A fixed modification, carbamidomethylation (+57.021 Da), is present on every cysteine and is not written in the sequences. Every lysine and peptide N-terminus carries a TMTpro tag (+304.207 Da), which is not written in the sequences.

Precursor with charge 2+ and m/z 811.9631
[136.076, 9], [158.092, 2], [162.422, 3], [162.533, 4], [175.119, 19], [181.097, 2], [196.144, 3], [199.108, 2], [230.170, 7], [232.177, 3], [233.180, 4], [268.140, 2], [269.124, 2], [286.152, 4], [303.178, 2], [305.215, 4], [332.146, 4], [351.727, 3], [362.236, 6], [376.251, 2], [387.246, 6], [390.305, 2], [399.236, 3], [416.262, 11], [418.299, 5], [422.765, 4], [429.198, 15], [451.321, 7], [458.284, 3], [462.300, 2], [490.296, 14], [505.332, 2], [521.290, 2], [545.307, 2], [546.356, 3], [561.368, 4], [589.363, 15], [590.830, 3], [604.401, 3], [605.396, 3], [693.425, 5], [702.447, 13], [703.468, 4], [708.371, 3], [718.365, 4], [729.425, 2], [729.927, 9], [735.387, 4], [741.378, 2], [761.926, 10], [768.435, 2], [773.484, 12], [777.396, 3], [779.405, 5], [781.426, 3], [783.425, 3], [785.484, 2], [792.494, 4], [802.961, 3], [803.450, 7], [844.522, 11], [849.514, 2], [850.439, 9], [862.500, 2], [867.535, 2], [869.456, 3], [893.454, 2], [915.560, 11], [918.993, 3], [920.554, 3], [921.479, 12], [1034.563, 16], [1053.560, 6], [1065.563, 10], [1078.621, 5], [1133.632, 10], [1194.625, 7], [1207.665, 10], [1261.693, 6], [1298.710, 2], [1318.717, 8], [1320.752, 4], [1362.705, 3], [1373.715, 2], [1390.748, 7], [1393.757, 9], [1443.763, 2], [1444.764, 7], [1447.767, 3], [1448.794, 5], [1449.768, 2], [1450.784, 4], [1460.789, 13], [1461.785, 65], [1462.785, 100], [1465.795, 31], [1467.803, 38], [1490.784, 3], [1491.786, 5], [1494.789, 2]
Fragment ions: y(1) = 175.119, y(2) = 303.178, y(3) = 416.262, y(4) = 545.307, y(5) = 708.371, y(6) = 779.405, y(7) = 850.439, y(8) = 921.479, y(9) = 1034.563, y(10) = 1133.632, y(11) = 1261.693, b(1) = 362.236, b(2) = 490.296, b(3) = 589.363, b(4) = 702.447, b(5) = 773.484, b(6) = 844.522, b(7) = 915.560, b(8) = 1078.621, b(9) = 1207.665, b(10) = 1320.752, y(1)-NH3 = 158.092, y(2)-NH3 = 286.152, y(3)-NH3 = 399.236, a(2) = 462.300, a(3) = 561.368, p-H2O^2+ = 802.961, p-NH3^2+ = 803.450, Y immonium = 136.076, intact tag = 305.215
Plausible peptides: {"GQVLAAAYELQR": "99%"}
Modified residues: only the fixed ones
Calculated monoisotopic mass: 1621.9112 Da
Mass error: +0.2 ppm
From protein: Spectrin beta chain (Sptbn2, Q68FG2)

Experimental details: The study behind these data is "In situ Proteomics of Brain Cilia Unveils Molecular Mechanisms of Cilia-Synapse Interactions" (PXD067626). Species: Mus musculus. The sample: extract: streptavidin-enriched biotinylated proteins; fraction: fraction 6. The peptides result from digestion with trypsin. Dissociation method: HCD.